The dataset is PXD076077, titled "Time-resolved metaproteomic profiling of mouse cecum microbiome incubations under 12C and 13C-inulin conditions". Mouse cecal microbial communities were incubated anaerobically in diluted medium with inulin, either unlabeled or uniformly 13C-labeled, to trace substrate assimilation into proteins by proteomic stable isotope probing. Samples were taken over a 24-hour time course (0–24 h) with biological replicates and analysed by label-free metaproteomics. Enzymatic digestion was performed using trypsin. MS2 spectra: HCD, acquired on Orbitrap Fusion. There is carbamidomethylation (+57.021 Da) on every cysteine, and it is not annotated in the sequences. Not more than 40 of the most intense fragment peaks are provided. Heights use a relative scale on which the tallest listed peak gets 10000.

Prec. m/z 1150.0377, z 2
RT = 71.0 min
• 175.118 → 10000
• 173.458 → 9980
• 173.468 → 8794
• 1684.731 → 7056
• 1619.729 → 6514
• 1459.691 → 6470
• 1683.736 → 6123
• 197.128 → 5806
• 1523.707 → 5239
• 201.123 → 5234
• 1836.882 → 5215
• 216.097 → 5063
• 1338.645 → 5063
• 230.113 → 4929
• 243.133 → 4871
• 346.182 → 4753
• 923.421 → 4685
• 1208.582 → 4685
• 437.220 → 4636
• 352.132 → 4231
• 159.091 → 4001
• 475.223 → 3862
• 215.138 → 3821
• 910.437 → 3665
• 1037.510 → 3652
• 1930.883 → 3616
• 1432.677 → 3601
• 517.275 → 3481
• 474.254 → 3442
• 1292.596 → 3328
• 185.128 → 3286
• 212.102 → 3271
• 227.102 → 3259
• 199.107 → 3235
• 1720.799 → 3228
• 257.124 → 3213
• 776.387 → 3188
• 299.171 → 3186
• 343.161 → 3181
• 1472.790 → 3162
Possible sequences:
#1 LGAGAFVCGEETALM[Oxidation]TSIEGNR (90%)
Modified residues: oxidation on M15
Elemental formula: C95H155N27O35S2
Calculated mass: 2298.0620 Da
Precursor error: -0.5 ppm
Explained intensity: 34%
Bonds covered: 8 of 21
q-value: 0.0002
Observed mass: 2298.061 Da
Stretches of unproven order: L1-G4, A5-F6, C8-E11, T12-L14, M15-I18, G20-N21
Fragment ions:
m/z 175.118: y1
m/z 346.182: y3
m/z 475.223: y4
m/z 923.421: y8
m/z 1208.582: y11
m/z 1683.736: y15
m/z 299.171: b4
m/z 517.275: b6
m/z 1459.691: y14-CH4SO
m/z 1619.729: y15-CH4SO
m/z 257.124: internal GAGA
m/z 1684.731: y15+i